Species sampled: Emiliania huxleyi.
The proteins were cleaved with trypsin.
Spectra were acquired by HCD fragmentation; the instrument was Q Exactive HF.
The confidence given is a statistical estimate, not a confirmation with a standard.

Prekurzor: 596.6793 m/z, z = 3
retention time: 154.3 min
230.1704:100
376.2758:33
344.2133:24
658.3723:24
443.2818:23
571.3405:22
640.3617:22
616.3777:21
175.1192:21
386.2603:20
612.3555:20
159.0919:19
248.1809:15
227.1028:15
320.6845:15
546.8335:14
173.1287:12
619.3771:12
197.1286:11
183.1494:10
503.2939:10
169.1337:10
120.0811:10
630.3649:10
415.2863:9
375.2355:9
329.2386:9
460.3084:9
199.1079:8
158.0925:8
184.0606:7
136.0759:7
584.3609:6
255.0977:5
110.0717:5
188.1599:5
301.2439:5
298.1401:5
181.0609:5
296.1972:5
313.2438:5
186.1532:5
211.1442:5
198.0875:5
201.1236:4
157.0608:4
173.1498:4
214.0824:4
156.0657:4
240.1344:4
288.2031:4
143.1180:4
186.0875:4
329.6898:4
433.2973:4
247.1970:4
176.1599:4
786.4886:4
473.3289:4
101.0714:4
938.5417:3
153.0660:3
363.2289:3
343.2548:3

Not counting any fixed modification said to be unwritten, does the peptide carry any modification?
Yes, modified as follows: a TMT 6/10/11-plex tag on the N-terminus.

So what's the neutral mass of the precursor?
1787.016 Da, i.e. (m/z − 1.00728) × 3.

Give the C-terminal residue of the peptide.
R = arginine.

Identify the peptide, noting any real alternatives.
[TMT6plex]-NVQSIGSSGIIQSLR (prob. 0.99)

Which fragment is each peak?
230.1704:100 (tag ion)
376.2758:33 (?)
344.2133:24 (b1)
658.3723:24 (b4)
443.2818:23 (b2)
571.3405:22 (b3)
640.3617:22 (b4-18)
616.3777:21 (y5)
175.1192:21 (y1)
386.2603:20 (?)
612.3555:20 (?)
159.0919:19 (?)
248.1809:15 (?)
227.1028:15 (?)
320.6845:15 (?)
546.8335:14 (?)
173.1287:12 (?)
619.3771:12 (?)
197.1286:11 (?)
183.1494:10 (?)
503.2939:10 (y4)
169.1337:10 (?)
120.0811:10 (?)
630.3649:10 (?)
415.2863:9 (a2)
375.2355:9 (y3)
329.2386:9 (?)
460.3084:9 (?)
199.1079:8 (?)
158.0925:8 (y1-17)
184.0606:7 (?)
136.0759:7 (?)
584.3609:6 (?)
255.0977:5 (?)
110.0717:5 (?)
188.1599:5 (?)
301.2439:5 (?)
298.1401:5 (?)
181.0609:5 (?)
296.1972:5 (?)
313.2438:5 (?)
186.1532:5 (?)
211.1442:5 (?)
198.0875:5 (?)
201.1236:4 (?)
157.0608:4 (?)
173.1498:4 (?)
214.0824:4 (?)
156.0657:4 (?)
240.1344:4 (?)
288.2031:4 (y2)
143.1180:4 (?)
186.0875:4 (?)
329.6898:4 (?)
433.2973:4 (?)
247.1970:4 (?)
176.1599:4 (?)
786.4886:4 (y7)
473.3289:4 (?)
101.0714:4 (Imm-Q)
938.5417:3 (?)
153.0660:3 (?)
363.2289:3 (?)
343.2548:3 (?)

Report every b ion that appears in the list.
b1, b2, b3 and b4.

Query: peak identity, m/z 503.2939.
m/z: 503.2939 | Ion: y4 | Description: the last 4 residues (QSLR), charge 1+

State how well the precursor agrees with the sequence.
The deviation from the calculated m/z of 596.6774 is +3.2 ppm.

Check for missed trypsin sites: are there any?
No missed sites.